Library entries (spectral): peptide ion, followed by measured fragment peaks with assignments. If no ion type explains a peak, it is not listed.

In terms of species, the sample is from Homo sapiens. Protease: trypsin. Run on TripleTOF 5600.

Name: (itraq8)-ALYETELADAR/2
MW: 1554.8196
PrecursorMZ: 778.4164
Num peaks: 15
175.122 9 y1
229.131 9 y2-17
246.157 70 y2
376.246 33 b1
461.335 4 a2
489.330 7 b2
545.296 8 y5
652.399 5 b3
674.346 4 y6
781.446 4 b4
1011.524 5 b6
1067.512 7 y9
1180.575 5 y10
1310.666 9 b9
1555.827 100 prec
ID confidence: confident

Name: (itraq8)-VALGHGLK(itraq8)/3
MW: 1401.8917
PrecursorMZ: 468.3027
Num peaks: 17
110.072 100 immonium H
305.212 56 whole tag
376.280 14 a1
404.281 70 b1
420.253 10 b6(2+)
447.322 8 a2
451.316 60 y1
462.298 5 prec-18(3+)
475.318 61 b2
560.402 7 a3
564.405 9 y2
588.399 20 b3
621.423 39 y3
645.421 68 b4
758.480 8 y4
782.485 10 b5
1402.896 28 prec
ID confidence: confident

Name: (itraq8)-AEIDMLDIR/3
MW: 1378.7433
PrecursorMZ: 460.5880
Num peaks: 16
175.120 25 y1
219.081 8 internal-DM-28
229.120 14 internal-ID
247.075 7 internal-DM
271.180 6 y2-17
288.203 100 y2
305.213 18 whole tag
348.260 6 a1
376.249 47 b1
403.231 15 y3
505.293 57 b2
516.317 8 y4
647.349 19 y5
744.375 2 y6-18
762.381 17 y6
875.469 3 y7
ID confidence: confident